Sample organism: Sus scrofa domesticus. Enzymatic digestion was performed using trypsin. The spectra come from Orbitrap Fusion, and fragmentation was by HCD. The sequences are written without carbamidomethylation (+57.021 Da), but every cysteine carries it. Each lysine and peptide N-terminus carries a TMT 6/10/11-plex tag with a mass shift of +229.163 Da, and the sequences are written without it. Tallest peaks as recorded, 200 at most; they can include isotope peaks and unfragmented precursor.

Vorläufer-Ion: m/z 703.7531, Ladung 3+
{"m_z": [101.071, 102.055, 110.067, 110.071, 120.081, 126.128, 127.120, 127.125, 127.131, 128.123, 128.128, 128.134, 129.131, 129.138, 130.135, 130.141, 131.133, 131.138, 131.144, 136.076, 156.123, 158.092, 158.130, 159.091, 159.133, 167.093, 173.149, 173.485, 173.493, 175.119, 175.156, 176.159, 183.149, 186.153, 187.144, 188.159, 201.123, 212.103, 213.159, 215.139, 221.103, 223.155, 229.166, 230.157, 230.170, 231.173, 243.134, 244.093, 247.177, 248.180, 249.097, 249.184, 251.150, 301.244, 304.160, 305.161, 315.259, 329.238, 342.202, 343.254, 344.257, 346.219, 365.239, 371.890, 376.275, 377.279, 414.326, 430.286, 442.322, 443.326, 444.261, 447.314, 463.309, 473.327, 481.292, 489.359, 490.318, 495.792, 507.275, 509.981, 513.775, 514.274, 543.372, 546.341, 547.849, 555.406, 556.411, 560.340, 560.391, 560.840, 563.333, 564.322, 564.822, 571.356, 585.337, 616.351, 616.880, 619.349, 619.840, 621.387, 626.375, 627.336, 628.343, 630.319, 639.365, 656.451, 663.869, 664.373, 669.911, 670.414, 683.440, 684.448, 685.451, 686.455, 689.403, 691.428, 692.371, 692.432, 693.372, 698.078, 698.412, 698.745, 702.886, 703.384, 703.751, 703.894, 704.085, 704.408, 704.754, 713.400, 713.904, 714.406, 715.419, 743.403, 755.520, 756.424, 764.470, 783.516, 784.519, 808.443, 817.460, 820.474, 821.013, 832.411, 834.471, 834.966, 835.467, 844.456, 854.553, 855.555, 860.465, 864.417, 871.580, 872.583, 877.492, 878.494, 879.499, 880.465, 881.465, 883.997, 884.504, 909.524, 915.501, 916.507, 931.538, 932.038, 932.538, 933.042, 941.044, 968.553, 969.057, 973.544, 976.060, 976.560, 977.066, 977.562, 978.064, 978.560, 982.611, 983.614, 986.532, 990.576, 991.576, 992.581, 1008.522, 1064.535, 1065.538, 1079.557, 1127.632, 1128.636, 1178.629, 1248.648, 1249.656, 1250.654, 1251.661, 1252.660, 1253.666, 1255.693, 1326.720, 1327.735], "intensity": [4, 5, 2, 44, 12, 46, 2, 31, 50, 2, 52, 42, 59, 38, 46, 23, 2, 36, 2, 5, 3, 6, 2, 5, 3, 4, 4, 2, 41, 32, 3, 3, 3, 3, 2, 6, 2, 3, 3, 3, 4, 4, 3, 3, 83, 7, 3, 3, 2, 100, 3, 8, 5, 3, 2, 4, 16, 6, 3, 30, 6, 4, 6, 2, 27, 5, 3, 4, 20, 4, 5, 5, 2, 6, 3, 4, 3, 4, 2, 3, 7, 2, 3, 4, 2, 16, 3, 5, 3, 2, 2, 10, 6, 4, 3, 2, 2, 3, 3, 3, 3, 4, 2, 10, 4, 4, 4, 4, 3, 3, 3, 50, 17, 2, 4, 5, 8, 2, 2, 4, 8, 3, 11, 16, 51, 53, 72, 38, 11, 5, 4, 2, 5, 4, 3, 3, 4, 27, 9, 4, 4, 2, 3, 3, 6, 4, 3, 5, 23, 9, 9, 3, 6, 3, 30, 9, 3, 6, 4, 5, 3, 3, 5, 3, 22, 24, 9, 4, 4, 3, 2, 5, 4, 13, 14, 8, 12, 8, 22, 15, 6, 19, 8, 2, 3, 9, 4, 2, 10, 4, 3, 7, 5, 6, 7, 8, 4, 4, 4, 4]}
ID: IVEGILKRPPDEQ[Deamidated]R
Posterior probability: 45%
Measured neutral mass: 2108.237 Da
Interpreted peaks:
whole tag: 230.170
parent³⁺+i: 704.085
reporter: 129.131
reporter: 128.128
parent³⁺: 703.751
reporter: 127.131
reporter: 126.128
reporter: 130.135
reporter: 128.134
reporter: 129.138
reporter: 131.138
y1: 175.119
reporter: 127.125
b1: 343.254
b6: 854.553
reporter: 130.141
b2: 442.322
a1: 315.259
b6+i: 855.555
parent-NH3³⁺+i: 698.412
whole tag+i: 231.173
y12²⁺: 834.471
b1+i: 344.257
y1-NH3: 158.092
imm(E): 102.055
y13²⁺: 883.997
parent-NH3³⁺: 698.078
y12²⁺+i: 834.966
b2+i: 443.326
y8: 1255.693
a2: 414.326
y13²⁺+i: 884.504
y12²⁺+2i: 835.467
y8-H2O²⁺: 619.349
parent-NH3³⁺+2i: 698.745
a3: 543.372
y8-NH3²⁺: 619.840
reporter: 131.144
reporter: 127.120
reporter: 128.123
reporter: 131.133
y2: 304.160